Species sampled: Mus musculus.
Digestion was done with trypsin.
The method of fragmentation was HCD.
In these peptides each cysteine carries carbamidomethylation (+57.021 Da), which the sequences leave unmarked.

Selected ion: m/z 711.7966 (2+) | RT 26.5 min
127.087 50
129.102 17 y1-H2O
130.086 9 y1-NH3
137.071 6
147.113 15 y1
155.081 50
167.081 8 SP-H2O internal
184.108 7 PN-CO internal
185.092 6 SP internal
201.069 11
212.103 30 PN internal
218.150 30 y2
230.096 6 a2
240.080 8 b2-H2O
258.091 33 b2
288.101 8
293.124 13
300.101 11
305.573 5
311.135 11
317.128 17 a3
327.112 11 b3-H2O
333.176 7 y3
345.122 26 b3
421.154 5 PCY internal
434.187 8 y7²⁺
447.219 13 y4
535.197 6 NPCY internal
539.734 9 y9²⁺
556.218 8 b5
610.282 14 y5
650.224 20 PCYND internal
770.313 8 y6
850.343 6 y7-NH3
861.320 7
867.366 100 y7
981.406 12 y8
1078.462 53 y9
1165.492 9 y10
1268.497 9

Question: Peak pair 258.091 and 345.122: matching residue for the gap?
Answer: For a gap of 87.031, the match is serine (S), with residue mass 87.032.

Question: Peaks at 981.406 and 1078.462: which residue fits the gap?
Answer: Delta = 97.056; match: proline (P) (residue mass 97.053).

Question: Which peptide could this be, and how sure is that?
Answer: PCSPNPCYNDAK
Reliability: 90%

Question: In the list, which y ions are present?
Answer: y1, y2, y3, y4, y5, y6, y7, y8, y9 and y10.

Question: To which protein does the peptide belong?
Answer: Lactadherin (Mfge8, P21956), residues 67 to 78 (not unique: other genes encoding it, 1).

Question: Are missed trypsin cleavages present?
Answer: No.